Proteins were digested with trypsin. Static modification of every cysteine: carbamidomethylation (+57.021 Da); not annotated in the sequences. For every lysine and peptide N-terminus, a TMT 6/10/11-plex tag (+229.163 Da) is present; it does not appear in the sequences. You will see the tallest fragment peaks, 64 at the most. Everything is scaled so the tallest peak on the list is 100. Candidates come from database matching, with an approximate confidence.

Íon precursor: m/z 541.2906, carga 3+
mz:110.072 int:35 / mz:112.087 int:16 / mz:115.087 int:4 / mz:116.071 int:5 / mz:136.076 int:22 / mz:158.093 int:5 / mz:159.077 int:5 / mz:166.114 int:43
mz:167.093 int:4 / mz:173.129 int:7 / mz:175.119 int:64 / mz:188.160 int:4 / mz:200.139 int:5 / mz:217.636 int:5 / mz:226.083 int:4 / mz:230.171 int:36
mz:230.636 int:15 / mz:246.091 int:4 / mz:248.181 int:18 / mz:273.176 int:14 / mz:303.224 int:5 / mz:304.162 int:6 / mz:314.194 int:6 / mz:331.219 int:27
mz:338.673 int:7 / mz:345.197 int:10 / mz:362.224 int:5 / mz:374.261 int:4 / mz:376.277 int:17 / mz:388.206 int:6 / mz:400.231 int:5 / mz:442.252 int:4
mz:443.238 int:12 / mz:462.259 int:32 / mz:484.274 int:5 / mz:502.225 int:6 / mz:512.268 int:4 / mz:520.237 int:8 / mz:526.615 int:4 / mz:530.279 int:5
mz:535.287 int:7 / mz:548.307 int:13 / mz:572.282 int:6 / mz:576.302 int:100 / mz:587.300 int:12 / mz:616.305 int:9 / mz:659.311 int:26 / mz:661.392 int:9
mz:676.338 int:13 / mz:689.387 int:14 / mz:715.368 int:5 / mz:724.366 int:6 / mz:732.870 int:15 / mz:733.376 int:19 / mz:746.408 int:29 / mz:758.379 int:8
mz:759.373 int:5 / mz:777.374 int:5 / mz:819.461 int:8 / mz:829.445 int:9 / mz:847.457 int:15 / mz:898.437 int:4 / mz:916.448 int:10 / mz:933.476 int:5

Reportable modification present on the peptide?
No modifications to list.

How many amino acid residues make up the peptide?
12 amino acid residues.

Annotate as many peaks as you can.
m/z 175.119: y1
m/z 166.114: y2(2+)
m/z 230.636: y3(2+)
m/z 676.338: y5
m/z 338.673: y5(2+)
m/z 388.206: y6(2+)
m/z 933.476: y8
m/z 331.219: b1
m/z 462.259: b2
m/z 576.302: b3
m/z 689.387: b4
m/z 746.408: b5
m/z 847.457: b6
m/z 158.093: y1-17
m/z 314.194: y2-17
m/z 442.252: y3-18
m/z 443.238: y3-17
m/z 572.282: y4-17
m/z 659.311: y5-17
m/z 758.379: y6-17
m/z 916.448: y8-17
m/z 829.445: b6-18
m/z 715.368: b11-18(2+)
m/z 303.224: a1
m/z 548.307: a3
m/z 661.392: a4
m/z 819.461: a6
m/z 535.287: prec-18(3+)
m/z 159.077: internal-GT
m/z 246.091: internal-MN
m/z 502.225: internal-SEER
m/z 112.087: R-17 immonium
m/z 230.171: intact tag

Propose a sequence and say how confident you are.
* TMNLGTVSEERR (99%)

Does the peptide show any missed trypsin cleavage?
Cleavage did not occur after R11; the total is 1.

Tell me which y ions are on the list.
y1, y2, y3, y5, y6 and y8.